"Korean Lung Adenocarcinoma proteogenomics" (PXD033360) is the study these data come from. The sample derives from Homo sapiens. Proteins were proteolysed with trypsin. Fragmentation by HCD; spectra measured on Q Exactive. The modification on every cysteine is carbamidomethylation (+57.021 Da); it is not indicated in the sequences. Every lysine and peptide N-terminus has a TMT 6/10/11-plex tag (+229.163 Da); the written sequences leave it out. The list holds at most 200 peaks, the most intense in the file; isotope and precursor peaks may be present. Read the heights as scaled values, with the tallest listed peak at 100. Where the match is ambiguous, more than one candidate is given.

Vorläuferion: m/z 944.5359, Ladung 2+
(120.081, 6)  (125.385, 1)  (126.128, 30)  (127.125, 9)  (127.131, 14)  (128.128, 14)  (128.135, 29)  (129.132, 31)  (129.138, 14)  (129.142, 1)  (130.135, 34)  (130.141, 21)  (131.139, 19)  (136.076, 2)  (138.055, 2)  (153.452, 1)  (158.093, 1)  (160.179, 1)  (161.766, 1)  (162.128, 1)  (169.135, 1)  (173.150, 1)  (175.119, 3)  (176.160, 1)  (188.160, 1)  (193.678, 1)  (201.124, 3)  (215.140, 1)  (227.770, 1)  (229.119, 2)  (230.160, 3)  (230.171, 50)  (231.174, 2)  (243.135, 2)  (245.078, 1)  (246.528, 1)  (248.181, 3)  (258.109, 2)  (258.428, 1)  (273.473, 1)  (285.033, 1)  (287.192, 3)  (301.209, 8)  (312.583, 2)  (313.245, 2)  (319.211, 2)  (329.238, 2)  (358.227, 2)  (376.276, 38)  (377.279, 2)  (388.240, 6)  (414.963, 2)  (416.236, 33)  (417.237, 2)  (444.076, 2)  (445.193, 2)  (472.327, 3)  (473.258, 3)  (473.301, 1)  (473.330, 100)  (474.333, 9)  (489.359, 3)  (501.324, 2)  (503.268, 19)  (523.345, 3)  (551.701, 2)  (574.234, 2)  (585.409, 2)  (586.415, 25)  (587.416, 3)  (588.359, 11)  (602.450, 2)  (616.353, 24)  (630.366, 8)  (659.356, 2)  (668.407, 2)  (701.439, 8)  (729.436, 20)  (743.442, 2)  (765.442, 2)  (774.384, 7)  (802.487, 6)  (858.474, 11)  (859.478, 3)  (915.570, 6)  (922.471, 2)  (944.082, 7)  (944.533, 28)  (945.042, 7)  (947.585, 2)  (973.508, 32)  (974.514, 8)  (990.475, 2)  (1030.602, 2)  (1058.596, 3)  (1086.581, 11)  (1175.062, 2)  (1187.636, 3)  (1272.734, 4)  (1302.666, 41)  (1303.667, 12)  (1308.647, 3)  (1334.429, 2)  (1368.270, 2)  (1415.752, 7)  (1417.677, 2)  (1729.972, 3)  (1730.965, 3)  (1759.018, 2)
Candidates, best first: {"ADSLLEDITDIPK": "99%"}
Formula: C78[13C]8H144N16[15N]2O28
Theoretical neutral mass: 1887.0607 Da
Mass error: -1.8 ppm
Bonds covered: 12 of 12
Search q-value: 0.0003
From protein: Fermitin family homolog 1 (FERMT1, Q9BQL6)
Residues: 359-371
Order not shown by the fragments: none
Matched peaks:
126.128 tag reporter
127.125 tag reporter
127.131 tag reporter
128.128 tag reporter
128.135 tag reporter
129.132 tag reporter
129.138 tag reporter
129.142 tag reporter
130.135 tag reporter
130.141 tag reporter
131.139 tag reporter
201.124 internal-SL
215.140 internal-IT
229.119 internal-DI
230.171 whole tag
231.174 whole tag isotope
243.135 internal-LE
245.078 internal-ED
301.209 b1
376.276 y1
377.279 y1 isotope
388.240 a2
416.236 b2
417.237 b2 isotope
445.193 internal-DITD
473.330 y2
474.333 y2 isotope
503.268 b3
586.415 y3
587.416 y3 isotope
588.359 a4
616.353 b4
701.439 y4
729.436 b5
802.487 y5
858.474 b6
859.478 b6 isotope
915.570 y6
973.508 b7
974.514 b7 isotope
1030.602 y7
1058.596 a8
1086.581 b8
1187.636 b9
1272.734 y9
1302.666 b10
1303.667 b10 isotope
1415.752 b11